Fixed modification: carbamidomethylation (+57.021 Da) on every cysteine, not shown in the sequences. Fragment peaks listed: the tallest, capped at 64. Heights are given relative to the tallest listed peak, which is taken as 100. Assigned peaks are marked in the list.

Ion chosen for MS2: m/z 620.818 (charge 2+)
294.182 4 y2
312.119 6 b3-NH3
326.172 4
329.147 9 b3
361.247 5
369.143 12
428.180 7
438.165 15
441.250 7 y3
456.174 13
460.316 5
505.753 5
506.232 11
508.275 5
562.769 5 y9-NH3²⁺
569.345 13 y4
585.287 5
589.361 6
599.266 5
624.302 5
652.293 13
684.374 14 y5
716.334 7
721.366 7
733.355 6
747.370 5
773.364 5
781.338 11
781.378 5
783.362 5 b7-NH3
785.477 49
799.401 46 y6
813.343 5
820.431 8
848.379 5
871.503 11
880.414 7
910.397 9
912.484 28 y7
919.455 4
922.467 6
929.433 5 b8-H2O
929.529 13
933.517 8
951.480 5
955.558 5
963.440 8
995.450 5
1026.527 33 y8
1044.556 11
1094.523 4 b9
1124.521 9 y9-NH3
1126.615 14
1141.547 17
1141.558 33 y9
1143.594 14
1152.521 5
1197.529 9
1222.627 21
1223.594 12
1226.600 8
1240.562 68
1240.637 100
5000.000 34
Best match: VDNLDDKFFK [high, 99%]
Modified residues: none | Formula: C57H85N13O18 | Cleavages seen: 9 of 9 | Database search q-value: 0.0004 | Neutral mass: 1239.621 Da

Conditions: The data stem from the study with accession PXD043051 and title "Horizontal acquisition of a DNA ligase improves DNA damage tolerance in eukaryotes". The specimen is from Adineta vaga. Sample details: material: whole animal soluble protein extract. Digest: trypsin. Acquisition was done on timsTOF Pro.